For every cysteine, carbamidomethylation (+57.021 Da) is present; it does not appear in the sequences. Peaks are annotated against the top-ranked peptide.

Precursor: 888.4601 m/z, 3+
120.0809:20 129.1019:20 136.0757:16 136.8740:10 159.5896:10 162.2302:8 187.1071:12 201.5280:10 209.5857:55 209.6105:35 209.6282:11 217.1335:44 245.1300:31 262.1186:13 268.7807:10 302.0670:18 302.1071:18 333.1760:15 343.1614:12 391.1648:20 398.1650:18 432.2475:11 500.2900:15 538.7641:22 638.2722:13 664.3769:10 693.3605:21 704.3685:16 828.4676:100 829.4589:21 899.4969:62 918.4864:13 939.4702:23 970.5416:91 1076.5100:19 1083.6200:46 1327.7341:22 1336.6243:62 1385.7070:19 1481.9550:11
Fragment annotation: F immonium 120.0809 | y1-H2O 129.1019 | a2 187.1071 | internal-PF-CO 217.1335 | internal-PF 245.1300 | y3 333.1760 | b3 343.1614 | internal-PEGN 398.1650 | y4 432.2475 | internal-PFLAA 500.2900 | y12++ 664.3769 | y7 828.4676 | y8 899.4969 | y17-H2O++ 918.4864 | b8 939.4702 | y9 970.5416 | y10 1083.6200 | y12 1327.7341 | b12 1336.6243
Shortlist:
1. DVQKPIEEPEGNPFLAAPIWVGEK (confidence 90%)
Modifications: none
Theoretical neutral mass: 2662.3643 Da
Error: -2.2 ppm
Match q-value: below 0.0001
Observed mass: 2662.358 Da

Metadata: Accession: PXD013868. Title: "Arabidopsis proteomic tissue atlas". Species: Arabidopsis thaliana. Peptides were generated by digestion with trypsin. The mass spectrometer used was Q Exactive HF, with HCD as the fragmentation method.